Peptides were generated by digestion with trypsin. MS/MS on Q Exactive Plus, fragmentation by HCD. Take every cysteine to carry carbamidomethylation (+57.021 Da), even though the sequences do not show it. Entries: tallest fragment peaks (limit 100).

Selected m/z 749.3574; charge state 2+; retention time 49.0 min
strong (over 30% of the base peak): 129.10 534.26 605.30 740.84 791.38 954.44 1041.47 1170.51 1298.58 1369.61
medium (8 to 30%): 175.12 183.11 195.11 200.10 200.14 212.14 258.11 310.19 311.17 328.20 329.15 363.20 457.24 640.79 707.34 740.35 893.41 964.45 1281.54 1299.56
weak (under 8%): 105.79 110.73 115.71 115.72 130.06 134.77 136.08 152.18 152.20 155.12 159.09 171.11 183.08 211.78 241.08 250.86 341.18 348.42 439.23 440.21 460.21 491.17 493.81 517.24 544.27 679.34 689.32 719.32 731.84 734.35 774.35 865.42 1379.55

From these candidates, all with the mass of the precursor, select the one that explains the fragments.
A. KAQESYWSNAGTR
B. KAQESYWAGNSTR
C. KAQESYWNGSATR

Select B (KAQESYWAGNSTR). Ion matches (b and y): 14 for A, 17 for B and 14 for C.

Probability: 99%
Interpreted peaks: 136.08: imm Y, 159.09: imm W, 175.12: y1, 183.11: b2-NH3, 200.10: internal AQ, 200.14: b2, 258.11: internal QE, 310.19: b3-H2O, 311.17: b3-NH3, 328.20: b3, 329.15: internal AQE, 363.20: y3, 439.23: b4-H2O, 440.21: b4-NH3, 457.24: b4, 460.21: y4-NH3, 517.24: y5-NH3, 534.26: y5, 544.27: b5, 605.30: y6, 640.79: y11-H2O^2+, 679.34: a6, 689.32: b6-H2O, 707.34: b6, 740.35: precursor-H2O^2+, 740.84: precursor-NH3^2+, 774.35: y7-NH3, 791.38: y7, 865.42: a7, 893.41: b7, 954.44: y8, 964.45: b8, 1041.47: y9, 1170.51: y10, 1281.54: y11-NH3, 1298.58: y11, 1369.61: y12